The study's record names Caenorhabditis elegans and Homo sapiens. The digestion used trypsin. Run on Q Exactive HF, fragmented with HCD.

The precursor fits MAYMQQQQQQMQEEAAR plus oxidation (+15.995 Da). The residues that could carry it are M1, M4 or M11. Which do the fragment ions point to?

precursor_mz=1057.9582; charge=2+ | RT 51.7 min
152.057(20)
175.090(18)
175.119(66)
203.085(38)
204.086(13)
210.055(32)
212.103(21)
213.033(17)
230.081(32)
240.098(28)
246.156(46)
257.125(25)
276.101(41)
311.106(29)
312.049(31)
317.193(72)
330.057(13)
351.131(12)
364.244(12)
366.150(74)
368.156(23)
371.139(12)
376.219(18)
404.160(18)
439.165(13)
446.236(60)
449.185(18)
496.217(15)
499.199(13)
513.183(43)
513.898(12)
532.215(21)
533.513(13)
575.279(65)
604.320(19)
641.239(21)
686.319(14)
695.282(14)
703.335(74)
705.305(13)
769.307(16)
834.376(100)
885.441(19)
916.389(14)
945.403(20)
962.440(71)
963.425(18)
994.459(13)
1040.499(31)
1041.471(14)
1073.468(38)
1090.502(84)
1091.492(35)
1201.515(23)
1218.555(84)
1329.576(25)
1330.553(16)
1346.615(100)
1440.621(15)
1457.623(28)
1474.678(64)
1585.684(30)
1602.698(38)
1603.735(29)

The site is M4, and the peptide is written MAYM(ox)QQQQQQMQEEAAR. Ion(s) b2 at 203.085 and b3 at 366.150: match for M4, no match for M1. Ion evidence (y7 at 834.376, y10 at 1218.555 and y11 at 1346.615) fits M4, not M11.

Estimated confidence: secure
Ions assigned:
175.09: a2
175.12: y1
203.09: b2
246.16: y2
257.13: int QQ
276.10: int M(ox)Q
311.11: int YM(ox)
317.19: y3
366.15: b3
404.16: int M(ox)QQ
439.17: int YM(ox)Q
446.24: y4
449.19: b4-CH4SO
513.18: b4
532.22: int M(ox)QQQ
575.28: y5
641.24: b5
686.32: y6-NH3
703.34: y6
705.31: b6-CH4SO
769.31: b6
834.38: y7
945.40: y8-NH3
962.44: y8
1073.47: y9-NH3
1090.50: y9
1201.52: y10-NH3
1218.56: y10
1329.58: y11-NH3
1346.62: y11
1474.68: y12
1585.68: y13-NH3